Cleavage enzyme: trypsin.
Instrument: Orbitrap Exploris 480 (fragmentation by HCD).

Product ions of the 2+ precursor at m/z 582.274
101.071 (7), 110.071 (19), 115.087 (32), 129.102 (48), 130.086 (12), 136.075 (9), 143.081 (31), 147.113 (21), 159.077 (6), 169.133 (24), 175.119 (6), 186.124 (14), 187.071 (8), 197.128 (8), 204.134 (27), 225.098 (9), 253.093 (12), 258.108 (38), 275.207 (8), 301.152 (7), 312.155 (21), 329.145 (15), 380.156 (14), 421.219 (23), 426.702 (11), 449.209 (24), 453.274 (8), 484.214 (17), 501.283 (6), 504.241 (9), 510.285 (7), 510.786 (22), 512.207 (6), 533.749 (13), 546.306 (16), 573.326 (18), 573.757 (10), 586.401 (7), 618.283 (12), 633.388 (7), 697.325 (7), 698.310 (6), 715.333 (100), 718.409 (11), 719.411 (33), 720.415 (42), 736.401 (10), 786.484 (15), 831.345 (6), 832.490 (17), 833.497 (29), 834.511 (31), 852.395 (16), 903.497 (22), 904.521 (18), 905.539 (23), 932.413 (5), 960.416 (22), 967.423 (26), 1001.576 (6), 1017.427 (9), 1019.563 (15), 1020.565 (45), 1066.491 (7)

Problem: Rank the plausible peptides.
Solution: PVDHPNGGGEGK [0.99]

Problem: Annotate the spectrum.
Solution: [(715.333, "y(8)"), (129.102, "y(1)-H2O"), (204.134, "y(2)"), (967.423, "y(10)"), (169.133, "a(2)"), (449.209, "b(4)"), (421.219, "a(4)"), (960.416, "b(10)"), (147.113, "y(1)"), (312.155, "b(3)"), (110.071, "immonium H"), (484.214, "y(10) 2+"), (852.395, "y(9)"), (186.124, "y(2)-H2O"), (533.749, "y(11) 2+"), (618.283, "y(7)"), (130.086, "y(1)-NH3"), (426.702, "y(9) 2+"), (573.757, "parent-NH3 2+"), (504.241, "y(6)"), (197.128, "b(2)"), (697.325, "y(8)-H2O"), (1066.491, "y(11)"), (698.310, "y(8)-NH3"), (512.207, "int(PNGGGE)")]

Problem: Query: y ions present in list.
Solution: y1, y2, y6, y7, y8, y9, y10 and y11.